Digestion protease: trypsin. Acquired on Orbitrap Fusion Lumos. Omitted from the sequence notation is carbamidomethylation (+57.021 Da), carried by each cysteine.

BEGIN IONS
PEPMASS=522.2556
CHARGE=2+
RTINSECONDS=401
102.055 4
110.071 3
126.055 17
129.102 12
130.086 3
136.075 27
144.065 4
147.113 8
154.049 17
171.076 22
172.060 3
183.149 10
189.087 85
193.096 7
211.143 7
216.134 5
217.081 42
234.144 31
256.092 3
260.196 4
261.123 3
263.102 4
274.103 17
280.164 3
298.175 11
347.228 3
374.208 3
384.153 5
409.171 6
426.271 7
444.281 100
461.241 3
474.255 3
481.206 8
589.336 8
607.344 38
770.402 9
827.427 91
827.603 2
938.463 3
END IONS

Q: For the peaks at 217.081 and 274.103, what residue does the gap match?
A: Subtraction gives 57.022, which matches the residue mass of glycine (G) (57.021).

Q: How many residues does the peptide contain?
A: A total of 9 residues.

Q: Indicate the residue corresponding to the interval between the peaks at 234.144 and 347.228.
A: The match is leucine or isoleucine (L/I): gap 113.084, residue mass 113.084.

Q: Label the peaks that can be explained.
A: y1 (147.11); y2 (234.14); y3 (347.23); y4 (444.28); y5 (607.34); y6 (770.40); y7 (827.43); b2 (217.08); b3 (274.10); y1-H2O (129.10); y1-NH3 (130.09); y2-H2O (216.13); y4-H2O (426.27); y5-H2O (589.34); y8-H2O (938.46); b3-H2O (256.09); a2 (189.09); internal PI-CO (183.15); internal PI (211.14); internal YP (261.12); internal PIS-H2O (280.16); internal PIS (298.18); internal YPI (374.21); internal GYY (384.15); internal YPIS (461.24); internal GYYP (481.21); immonium E (102.06); immonium Y (136.08)

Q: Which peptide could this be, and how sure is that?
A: SEGYYPISK, 99%

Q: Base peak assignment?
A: The identity of the m/z 444.281 peak is y4: the last 4 residues (PISK), charge 1+.

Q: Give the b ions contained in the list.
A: b2 and b3.

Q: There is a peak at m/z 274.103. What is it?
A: The peak at m/z 274.103 belongs to b3, i.e. the first 3 residues (SEG), charge 1+.